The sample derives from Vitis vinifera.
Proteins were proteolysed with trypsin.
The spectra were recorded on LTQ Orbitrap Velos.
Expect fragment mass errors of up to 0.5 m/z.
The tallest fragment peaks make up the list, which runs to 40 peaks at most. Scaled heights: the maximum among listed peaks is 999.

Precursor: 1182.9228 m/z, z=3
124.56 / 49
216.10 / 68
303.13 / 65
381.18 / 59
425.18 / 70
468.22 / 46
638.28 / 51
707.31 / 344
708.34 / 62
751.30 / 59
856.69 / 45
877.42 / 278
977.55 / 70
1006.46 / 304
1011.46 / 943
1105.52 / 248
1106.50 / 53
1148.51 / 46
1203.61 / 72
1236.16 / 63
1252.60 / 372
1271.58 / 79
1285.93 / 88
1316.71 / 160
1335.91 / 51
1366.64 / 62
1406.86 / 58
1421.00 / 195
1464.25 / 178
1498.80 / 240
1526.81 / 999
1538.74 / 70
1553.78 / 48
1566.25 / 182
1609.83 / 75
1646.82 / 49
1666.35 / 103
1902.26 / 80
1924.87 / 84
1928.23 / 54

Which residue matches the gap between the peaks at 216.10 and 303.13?
Peak-to-peak difference 87.03; matches serine (S), residue mass 87.03.

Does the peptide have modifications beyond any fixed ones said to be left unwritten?
Yes. Reportable: methylthio (MMTS) blocking on C32.

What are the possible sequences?
SQSLGFSGGRPELPLPPDASSTLFVEGLPANC(mmts)TR
Posterior probability: 90%
Competing matches: none

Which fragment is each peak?
425.18 [y3], 877.42 [y8], 1006.46 [y9], 1105.52 [y10], 1252.60 [y11], 1553.78 [y14], 856.69 [y16²⁺], 1011.46 [y19²⁺], 1285.93 [y24²⁺], 1464.25 [y28²⁺], 1566.25 [y30²⁺], 1666.35 [y32²⁺], 216.10 [b2], 303.13 [b3], 977.55 [b10], 1203.61 [b12], 1316.71 [b13], 1526.81 [b15], 1271.58 [b25²⁺], 1335.91 [b26²⁺], 1498.80 [a15], 707.31 [y6 or b7], 1421.00 [y27²⁺ or b28²⁺], 1106.50 [y10 13C]